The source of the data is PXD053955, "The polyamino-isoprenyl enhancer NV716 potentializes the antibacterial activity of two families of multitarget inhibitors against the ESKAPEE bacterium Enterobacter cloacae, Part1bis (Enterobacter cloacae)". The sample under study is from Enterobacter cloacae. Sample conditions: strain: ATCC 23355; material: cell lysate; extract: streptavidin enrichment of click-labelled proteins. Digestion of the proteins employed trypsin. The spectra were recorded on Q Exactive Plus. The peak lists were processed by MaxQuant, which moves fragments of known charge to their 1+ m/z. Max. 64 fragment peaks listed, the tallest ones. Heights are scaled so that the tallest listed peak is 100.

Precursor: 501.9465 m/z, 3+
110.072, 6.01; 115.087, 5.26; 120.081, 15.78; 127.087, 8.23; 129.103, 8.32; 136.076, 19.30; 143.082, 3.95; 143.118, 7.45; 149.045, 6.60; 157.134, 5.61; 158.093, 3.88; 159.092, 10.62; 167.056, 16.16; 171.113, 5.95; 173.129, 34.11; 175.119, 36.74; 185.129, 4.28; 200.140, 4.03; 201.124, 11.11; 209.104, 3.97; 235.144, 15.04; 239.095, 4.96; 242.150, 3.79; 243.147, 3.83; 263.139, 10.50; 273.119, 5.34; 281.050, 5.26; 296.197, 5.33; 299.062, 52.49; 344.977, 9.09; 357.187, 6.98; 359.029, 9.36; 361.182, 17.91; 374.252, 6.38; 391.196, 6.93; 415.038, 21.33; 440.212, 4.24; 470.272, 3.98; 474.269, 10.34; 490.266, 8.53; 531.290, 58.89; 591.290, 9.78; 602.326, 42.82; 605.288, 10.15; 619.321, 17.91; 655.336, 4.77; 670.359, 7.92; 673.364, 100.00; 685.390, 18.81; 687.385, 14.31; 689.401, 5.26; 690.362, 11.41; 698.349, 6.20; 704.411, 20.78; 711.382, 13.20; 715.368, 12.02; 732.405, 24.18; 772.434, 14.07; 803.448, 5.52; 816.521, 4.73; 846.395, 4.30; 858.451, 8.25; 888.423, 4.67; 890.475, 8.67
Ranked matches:
* YVAK[+43.0058]NIVAAGLADR | probable
Elemental formula: C66H110N20O20; Intensity explained: 52%; Cleavages seen: 9 of 13; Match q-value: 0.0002
Fragment ions:
ion	m/z
internal AA-CO	115.087
imm. Y	136.076
internal AA	143.082
internal VA-CO	143.118
internal LA-CO	157.134
y1-NH3+	158.093
internal VA	171.113
y1+	175.119
internal LA	185.129
a2+	235.144
internal VAA	242.150
internal AK[+43.0058]	243.147
b2+	263.139
y2-NH3+	273.119
internal AK[+43.0058]N	357.187
y3+	361.182
internal AK[+43.0058]NI	470.272
y4+	474.269
y5+	531.290
y6+	602.326
b5+	619.321
y7+	673.364
a6+	704.411
b6+	732.405
y8+	772.434